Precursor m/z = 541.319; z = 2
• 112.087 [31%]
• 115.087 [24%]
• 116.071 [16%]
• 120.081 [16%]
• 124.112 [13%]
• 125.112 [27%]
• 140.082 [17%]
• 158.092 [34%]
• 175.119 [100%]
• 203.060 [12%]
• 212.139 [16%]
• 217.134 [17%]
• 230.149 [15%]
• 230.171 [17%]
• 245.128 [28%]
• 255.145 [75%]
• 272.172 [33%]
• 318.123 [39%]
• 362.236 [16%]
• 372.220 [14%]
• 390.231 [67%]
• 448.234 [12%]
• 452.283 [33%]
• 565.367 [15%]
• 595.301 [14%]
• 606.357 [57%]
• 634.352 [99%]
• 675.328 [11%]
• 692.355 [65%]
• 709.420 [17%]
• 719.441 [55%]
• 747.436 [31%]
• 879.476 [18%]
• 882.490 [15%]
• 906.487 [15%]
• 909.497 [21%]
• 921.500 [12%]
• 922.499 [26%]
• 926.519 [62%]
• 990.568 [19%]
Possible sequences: {"(tmtpro)-FISGTPR": "98%"}
Matched intensity: 29%; Cleavages seen: 5 of 6; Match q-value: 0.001; Protein match: DDB1- and CUL4-associated factor 1 (DCAF1, Q9Y4B6); Residues: 702-708; Measured neutral mass: 1080.623 Da
Matched peaks:
m/z 175.119: y1
m/z 272.172: y2
m/z 452.283: b1
m/z 565.367: b2
m/z 709.420: b4
m/z 158.092: y1-NH3
m/z 255.145: y2-NH3
m/z 112.087: imm. R-NH3
m/z 120.081: imm. F

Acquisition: The origin of the sample is Homo sapiens. The study profiled the effects of 46 drugs and 8 tool compounds with different levels of liver-injury concern on the secretome of HepaRG hepatocyte-like cells, using TMT-based proteomics. Intracellular thermal proteome profiling was used to link dysregulated mechanisms to extracellular markers. Secretome or cell samples prepared by SP3 with trypsin/LysC digestion, TMT or TMTpro labelling, and high-pH reversed-phase fractionation. Nano-LC C18 (50 cm) separation, data-dependent HCD on Q Exactive or Orbitrap Fusion Lumos. The sample: strain: HepaRG. Digestion was done with trypsin.